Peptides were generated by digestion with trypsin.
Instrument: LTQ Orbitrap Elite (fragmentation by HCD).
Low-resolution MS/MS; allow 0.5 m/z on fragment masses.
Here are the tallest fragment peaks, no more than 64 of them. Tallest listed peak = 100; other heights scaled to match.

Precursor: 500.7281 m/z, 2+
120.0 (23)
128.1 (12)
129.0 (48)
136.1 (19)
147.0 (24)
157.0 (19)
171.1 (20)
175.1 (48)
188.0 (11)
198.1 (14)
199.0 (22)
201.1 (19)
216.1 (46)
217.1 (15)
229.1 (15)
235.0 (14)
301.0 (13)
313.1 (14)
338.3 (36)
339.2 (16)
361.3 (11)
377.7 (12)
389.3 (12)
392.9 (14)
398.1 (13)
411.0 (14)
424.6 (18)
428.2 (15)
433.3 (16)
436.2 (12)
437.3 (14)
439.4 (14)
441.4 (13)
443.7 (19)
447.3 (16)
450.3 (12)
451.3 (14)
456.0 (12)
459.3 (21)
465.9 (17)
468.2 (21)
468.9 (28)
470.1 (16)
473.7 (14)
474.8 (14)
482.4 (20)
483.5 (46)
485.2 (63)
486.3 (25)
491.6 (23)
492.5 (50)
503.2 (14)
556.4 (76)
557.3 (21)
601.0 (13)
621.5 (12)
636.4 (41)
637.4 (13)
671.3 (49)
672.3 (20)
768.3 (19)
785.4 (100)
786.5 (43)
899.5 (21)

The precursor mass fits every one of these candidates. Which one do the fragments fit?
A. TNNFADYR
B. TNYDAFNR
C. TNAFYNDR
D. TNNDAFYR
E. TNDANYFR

D fits best. Matched b and y ions by option: 8 for A, 7 for B, 6 for C, 10 for D and 7 for E.

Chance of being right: 0.99
Fragment assignments:
immonium F 120.0
immonium Y 136.1
y1 175.1
b2-H2O 198.1
b2-NH3 199.0
b2 216.1
b3-NH3 313.1
y2 338.3
b4-NH3 428.2
y7^2 450.3
y3 485.2
y3 13C 486.3
y4 556.4
y4 13C 557.3
y5 671.3
y5 13C 672.3
y6 785.4
y6 13C 786.5
y7 899.5